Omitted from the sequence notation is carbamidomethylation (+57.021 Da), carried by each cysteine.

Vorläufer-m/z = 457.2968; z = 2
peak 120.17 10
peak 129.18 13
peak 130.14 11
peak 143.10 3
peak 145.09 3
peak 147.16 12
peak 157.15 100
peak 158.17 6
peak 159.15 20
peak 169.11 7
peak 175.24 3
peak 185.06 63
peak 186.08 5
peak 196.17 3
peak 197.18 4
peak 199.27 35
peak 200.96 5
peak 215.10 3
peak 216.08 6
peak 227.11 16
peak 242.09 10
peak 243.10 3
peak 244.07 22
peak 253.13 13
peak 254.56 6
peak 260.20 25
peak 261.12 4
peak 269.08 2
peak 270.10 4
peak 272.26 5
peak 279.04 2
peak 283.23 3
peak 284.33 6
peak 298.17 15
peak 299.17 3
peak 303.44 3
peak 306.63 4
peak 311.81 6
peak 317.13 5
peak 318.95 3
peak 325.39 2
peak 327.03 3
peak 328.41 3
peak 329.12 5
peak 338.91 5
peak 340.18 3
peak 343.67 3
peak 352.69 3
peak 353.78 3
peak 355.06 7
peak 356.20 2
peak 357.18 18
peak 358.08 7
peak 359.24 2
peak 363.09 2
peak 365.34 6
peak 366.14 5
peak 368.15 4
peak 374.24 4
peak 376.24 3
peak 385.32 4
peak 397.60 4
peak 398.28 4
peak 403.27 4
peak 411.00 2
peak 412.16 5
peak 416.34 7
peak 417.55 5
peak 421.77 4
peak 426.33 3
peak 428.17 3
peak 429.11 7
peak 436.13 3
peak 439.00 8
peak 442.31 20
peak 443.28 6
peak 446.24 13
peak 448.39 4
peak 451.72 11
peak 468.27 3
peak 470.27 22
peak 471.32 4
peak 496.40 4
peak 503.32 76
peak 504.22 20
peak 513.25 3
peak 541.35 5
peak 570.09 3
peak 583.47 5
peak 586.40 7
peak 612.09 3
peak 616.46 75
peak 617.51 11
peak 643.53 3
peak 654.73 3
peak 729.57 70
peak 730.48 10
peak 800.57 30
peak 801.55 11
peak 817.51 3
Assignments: 147.16 (y1), 260.20 (y2), 446.24 (y3), 503.32 (y4), 616.46 (y5), 729.57 (y6), 800.57 (y7), 185.06 (b2), 298.17 (b3), 468.27 (b5), 129.18 (y1-H2O), 242.09 (y2-H2O), 157.15 (a2), 159.15 (Imm-W), 504.22 (y4 isotope), 617.51 (y5 isotope), 730.48 (y6 isotope), 801.55 (y7 isotope)
Shortlist: {"LAIIGWIK": "99%"}
Formula: C46H76N10O9 | Monoisotopic mass: 912.5797 Da | Mass error: -0.7 ppm | Explained intensity: 55% | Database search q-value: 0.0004 | Organism: Methylorubrum extorquens | Order not fixed by the main ion series: none

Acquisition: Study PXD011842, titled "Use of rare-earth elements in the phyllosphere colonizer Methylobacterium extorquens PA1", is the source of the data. Organism(s): Methylorubrum extorquens PA1. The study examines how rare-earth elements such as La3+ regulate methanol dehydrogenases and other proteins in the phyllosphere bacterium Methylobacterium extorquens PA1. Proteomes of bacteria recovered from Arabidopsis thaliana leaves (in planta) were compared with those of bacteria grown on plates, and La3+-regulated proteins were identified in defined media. The sample: strain: PA1; material: bacterial cells; setting: in planta (Arabidopsis thaliana phyllosphere). Protease for the digest: trypsin. The instrument in this experiment was Orbitrap Fusion; ions were fragmented by HCD. Fragments were measured at unit resolution, so match them within 0.5 m/z.